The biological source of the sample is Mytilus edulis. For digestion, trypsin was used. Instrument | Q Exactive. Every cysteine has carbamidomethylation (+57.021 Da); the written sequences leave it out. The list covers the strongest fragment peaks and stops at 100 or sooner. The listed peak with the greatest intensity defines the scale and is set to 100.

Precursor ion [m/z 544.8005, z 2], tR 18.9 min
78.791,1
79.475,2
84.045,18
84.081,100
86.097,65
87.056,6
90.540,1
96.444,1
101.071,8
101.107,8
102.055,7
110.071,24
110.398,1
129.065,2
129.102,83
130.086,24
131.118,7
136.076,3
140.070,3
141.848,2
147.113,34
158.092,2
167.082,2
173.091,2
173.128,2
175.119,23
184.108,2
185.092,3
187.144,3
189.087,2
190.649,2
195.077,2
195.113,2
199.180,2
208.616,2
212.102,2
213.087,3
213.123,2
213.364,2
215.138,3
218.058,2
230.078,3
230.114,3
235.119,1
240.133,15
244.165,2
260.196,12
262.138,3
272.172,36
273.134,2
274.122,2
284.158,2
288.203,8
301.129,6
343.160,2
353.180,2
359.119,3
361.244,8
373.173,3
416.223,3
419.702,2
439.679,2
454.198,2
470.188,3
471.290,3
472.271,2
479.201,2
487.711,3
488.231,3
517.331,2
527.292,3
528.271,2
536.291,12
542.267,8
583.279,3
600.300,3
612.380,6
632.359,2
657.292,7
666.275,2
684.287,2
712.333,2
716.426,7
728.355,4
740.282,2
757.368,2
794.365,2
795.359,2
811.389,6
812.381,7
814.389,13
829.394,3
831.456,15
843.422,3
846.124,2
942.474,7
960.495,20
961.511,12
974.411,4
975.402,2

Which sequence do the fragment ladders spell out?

For the precursor at m/z 544.8005 in charge state 2+, the neutral mass is 1087.586 Da.

y ladder as read from the C-terminus, with water plus a proton (19.018) as the base:
y1 147.113: +128.095 = K
y2 260.196: +113.083 = L/I
y3 361.244: +101.048 = T
y ion 716.426: +355.182 = a stretch that the mass alone does not identify
y ion 831.456: +115.030 = D
y ion 960.495: +129.039 = E
Going from the last y ion to the whole peptide (MH+): 128.10 = K

b ions read from the N-terminal end; the starting point is a proton (1.007):
b ion 373.173: +372.166 = possibly W + W
b ion 600.300: +227.127 = a gap that could be A + R, or L/I + N, or Q + V
b ion 728.355: +128.055 = Q
b ion 829.394: +101.039 = T
b ion 942.474: +113.080 = L/I
Gap from the last b ion to MH+ - H2O: 128.11 = K

What the steps support is KED{227.127}QTLK; they leave the rest open. Each L may be isoleucine.

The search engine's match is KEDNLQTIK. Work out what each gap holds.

NL weighs 227.127, for the gap of 227.127.
Calculated mass 1087.587 Da; observed 1087.586 Da.

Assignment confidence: near certain
Assignments: 84.045: E-H2O immonium; 84.081: K-NH3 immonium; 86.097: L/I immonium; 87.056: N immonium; 101.071: Q immonium; 101.107: a1; 102.055: E immonium; 129.102: y1-H2O; 130.086: y1-NH3; 147.113: y1; 240.133: b2-H2O; 260.196: y2; 343.160: internal-DNL; 359.119: internal-EDN; 361.244: y3; 373.173: b3; 470.188: b4-NH3; 471.290: y4-H2O; 472.271: y4-NH3; 536.291: parent-NH3²⁺; 583.279: b5-NH3; 600.300: b5; 716.426: y6; 728.355: b6; 811.389: b7-H2O; 812.381: b7-NH3; 829.394: b7; 831.456: y7; 942.474: b8; 960.495: y8